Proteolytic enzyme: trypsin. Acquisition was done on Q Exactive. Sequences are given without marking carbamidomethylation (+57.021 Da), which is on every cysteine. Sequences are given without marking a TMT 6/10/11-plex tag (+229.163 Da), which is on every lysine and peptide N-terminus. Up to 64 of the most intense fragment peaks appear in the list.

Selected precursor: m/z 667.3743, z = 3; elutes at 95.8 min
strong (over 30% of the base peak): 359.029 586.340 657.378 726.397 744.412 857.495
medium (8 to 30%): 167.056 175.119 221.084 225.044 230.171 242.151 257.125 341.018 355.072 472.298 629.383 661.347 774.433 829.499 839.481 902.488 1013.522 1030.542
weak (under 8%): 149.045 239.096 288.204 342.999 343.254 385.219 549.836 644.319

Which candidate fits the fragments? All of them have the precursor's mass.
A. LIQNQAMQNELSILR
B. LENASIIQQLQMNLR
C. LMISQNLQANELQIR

Result: B, LENASIIQQLQMNLR. The b and y ion matches total 3 for A, 12 for B and 3 for C.

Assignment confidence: very strong, 99%
Fragment annotation: [(175.119, "y1+"), (230.171, "tag ion"), (242.151, "IQ internal"), (257.125, "QQ internal"), (288.204, "y2+"), (343.254, "b1+"), (385.219, "y3-NH3+"), (472.298, "b2+"), (586.340, "b3+"), (629.383, "a4+"), (644.319, "y5-NH3+"), (657.378, "b4+"), (661.347, "y5+"), (726.397, "b5-H2O+"), (744.412, "b5+"), (774.433, "y6+"), (829.499, "a6+"), (839.481, "b6-H2O+"), (857.495, "b6+"), (902.488, "y7+"), (1013.522, "y8-NH3+"), (1030.542, "y8+")]